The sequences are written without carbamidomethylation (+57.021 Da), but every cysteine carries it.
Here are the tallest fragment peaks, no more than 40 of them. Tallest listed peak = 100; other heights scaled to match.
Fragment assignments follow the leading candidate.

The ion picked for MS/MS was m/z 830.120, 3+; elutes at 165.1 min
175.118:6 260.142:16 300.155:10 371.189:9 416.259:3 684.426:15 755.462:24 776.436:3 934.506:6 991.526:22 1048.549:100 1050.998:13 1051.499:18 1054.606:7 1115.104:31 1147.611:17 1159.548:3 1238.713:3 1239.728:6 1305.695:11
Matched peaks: y1 = 175.118, y3 = 416.259, y6 = 776.436, y8 = 934.506, y9 = 991.526, y10 = 1048.549, y11 = 1147.611, y13 = 1305.695, y22++ = 1115.104, b2 = 260.142
Peptide call: MKPVKVGICGLGTVGGGTFNVLQR
Confidence: high
Molecular formula: C109H186N32O30S2
Monoisotopic mass: 2487.3454 Da
Bond coverage: 9 of 23
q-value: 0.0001
Protein: Homoserine dehydrogenase (hom, Q88MU8)
Protein positions: 1-24
Organism: Pseudomonas putida
Measured neutral mass: 2487.338 Da

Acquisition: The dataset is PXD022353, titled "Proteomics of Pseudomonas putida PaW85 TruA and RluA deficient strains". The sample was prepared from Pseudomonas putida KT2440. Sample conditions: strain: PaW85 (KT2440 isogenic); material: whole cells; genotype: rluA deletion; medium: M9 glucose + casamino acids; time: mid-log phase. Proteins were digested with trypsin. Data were collected on LTQ Orbitrap XL.